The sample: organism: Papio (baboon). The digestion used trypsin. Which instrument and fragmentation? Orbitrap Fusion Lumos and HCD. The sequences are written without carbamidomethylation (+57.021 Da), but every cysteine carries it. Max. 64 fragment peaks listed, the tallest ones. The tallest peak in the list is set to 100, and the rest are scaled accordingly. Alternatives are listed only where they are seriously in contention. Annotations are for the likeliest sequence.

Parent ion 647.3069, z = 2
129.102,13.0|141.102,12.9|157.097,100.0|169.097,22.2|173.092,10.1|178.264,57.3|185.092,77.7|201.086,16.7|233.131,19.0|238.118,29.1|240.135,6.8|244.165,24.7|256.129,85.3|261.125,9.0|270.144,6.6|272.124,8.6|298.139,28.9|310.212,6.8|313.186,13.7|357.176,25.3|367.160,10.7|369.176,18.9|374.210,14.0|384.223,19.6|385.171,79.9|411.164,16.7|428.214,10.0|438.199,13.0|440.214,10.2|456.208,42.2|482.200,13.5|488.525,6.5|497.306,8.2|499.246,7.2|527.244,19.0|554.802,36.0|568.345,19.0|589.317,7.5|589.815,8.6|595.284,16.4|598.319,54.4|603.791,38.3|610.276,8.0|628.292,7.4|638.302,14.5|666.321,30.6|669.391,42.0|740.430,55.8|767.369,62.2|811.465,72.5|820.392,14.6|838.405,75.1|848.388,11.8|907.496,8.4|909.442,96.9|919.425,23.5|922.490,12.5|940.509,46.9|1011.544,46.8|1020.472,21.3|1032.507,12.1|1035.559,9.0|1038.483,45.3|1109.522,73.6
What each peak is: 129.102 (y1-18), 141.102 (PA-28 internal), 157.097 (a2), 169.097 (PA internal), 173.092 (AT internal), 185.092 (b2), 201.086 (AE internal), 238.118 (b3-18), 244.165 (y2), 256.129 (b3), 272.124 (AEA internal), 298.139 (PAE internal), 313.186 (y3-98), 357.176 (a4), 367.160 (b4-18), 369.176 (PAEA internal), 384.223 (y4-98), 385.171 (b4), 411.164 (y3), 428.214 (a5), 438.199 (b5-18), 440.214 (PAEAA internal), 456.208 (b5), 482.200 (y4), 497.306 (y5-98), 499.246 (a6), 527.244 (b6), 554.802 (y12-98^2), 568.345 (y6-98), 595.284 (y5), 598.319 (parent-98^2), 603.791 (y12^2), 610.276 (b7-18), 628.292 (b7), 638.302 (parent-18^2), 666.321 (y6), 669.391 (y7-98), 740.430 (y8-98), 767.369 (y7), 811.465 (y9-98), 820.392 (y8-18), 838.405 (y8), 909.442 (y9), 940.509 (y10-98), 1011.544 (y11-98), 1020.472 (y10-18), 1038.483 (y10), 1109.522 (y11)
Top hit: SPAEAATALAS[Phospho]PK
Confidence in the match: high
Modifications: phosphorylation on S11 | Calculated mass: 1292.6013 Da | Matched intensity: 88% | Bonds covered: 11 of 12 | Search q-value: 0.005 | From protein: Neural cell adhesion molecule 1 (NCAM1, A0A2I3NI70) | Residues: 1064-1076 | Neutral mass: 1292.599 Da